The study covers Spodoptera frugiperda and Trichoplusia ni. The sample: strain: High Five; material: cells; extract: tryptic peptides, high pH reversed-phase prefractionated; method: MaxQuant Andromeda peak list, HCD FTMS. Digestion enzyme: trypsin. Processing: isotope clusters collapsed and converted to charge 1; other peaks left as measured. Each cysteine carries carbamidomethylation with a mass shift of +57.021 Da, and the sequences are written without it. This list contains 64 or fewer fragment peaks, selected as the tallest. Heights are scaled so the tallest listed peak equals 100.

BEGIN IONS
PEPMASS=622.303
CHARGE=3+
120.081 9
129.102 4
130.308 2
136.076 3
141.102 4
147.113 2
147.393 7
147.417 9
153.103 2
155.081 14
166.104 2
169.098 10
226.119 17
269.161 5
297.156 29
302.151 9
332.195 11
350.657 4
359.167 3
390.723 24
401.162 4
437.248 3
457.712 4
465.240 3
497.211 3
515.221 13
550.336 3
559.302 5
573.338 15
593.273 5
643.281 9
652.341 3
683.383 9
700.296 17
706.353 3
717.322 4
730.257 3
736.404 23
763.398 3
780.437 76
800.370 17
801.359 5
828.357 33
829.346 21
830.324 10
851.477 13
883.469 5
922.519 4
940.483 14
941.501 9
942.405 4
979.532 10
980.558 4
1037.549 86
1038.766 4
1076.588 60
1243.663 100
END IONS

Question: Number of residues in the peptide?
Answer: 18 residues in total.

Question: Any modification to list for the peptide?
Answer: No modification to report.

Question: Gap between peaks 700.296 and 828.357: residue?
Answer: It works out to 128.061, which fits glutamine (Q) (residue mass 128.059).

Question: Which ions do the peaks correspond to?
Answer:
147.113	y1
332.195	y3
573.338	y6
736.404	y7
883.469	y8
940.483	y9
1037.549	y10
515.221	b5
643.281	b6
700.296	b7
350.657	b7++
828.357	b8
129.102	y1-H2O
497.211	b5-H2O
800.370	a8
302.151	PGF internal
593.273	PGFYGA internal
120.081	immonium F
136.076	immonium Y

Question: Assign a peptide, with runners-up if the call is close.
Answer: {"GERGDQGQPGFYGAIGQK": "confident"}

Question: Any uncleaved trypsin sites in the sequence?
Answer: 1, located after R3.